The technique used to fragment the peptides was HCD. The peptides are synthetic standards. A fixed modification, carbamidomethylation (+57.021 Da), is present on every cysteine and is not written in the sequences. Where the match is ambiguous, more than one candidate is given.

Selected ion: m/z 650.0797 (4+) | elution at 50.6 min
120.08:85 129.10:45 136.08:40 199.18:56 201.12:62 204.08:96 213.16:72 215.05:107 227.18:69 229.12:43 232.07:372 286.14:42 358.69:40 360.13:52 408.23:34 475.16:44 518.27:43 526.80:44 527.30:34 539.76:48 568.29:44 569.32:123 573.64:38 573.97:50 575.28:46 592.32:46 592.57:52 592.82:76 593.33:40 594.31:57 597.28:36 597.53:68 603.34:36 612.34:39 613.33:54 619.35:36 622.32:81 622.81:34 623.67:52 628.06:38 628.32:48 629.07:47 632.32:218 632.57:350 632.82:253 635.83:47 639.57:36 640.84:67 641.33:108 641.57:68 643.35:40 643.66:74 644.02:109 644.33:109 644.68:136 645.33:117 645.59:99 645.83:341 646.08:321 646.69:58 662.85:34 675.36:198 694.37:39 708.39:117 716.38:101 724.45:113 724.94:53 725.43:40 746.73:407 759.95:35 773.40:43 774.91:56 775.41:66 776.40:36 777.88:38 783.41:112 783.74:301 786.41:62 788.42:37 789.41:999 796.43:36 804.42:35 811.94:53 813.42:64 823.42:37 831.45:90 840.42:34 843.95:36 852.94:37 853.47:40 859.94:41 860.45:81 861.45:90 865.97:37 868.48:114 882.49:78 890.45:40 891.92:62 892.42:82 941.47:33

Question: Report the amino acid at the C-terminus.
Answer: The residue is arginine (R).

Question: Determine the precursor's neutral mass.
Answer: 2596.290 Da, where the mass equals 4 times (m/z − 1.00728).

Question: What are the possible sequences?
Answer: ACQDVSVVIHTACIIDVFGVTHR
How sure: near certain, 99%

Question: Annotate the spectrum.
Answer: 120.08 [immonium F], 199.18 [int. II-CO], 201.12 [int. VT], 204.08 [a2], 213.16 [int. VI], 227.18 [int. II], 229.12 [int. ID], 232.07 [b2], 358.69 [y6++], 360.13 [b3], 408.23 [y7++], 475.16 [b4], 569.32 [y5], 597.28 [b11-NH3++], 613.33 [y16+++], 632.32 [b12-H2O++], 632.82 [b12-H2O++ isotope], 641.33 [b12++], 645.59 [precursor-H2O++++], 645.83 [precursor-NH3++++], 646.08 [precursor-NH3++++ isotope], 675.36 [y18+++], 694.37 [y12++], 708.39 [y19+++], 716.38 [y6], 746.73 [y20+++], 777.88 [b14++], 789.41 [y21+++], 804.42 [y14-H2O++], 813.42 [y14++], 861.45 [y15-NH3++], 891.92 [b16++], 892.42 [b16++ isotope], 941.47 [b17++]

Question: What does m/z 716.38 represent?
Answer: The signal at m/z 716.38 is annotated y6: the last 6 residues (FGVTHR), charge 1+.

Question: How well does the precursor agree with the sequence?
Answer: The mass error is +0.3 ppm, as the calculated m/z is 650.0795.

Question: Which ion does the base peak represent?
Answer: m/z 789.41 is due to y21+++, that is, the last 21 residues (QDVSVVIHTACIIDVFGVTHR), charge 3+.

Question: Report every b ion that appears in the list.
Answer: b2, b3, b4, b12, b14, b16 and b17.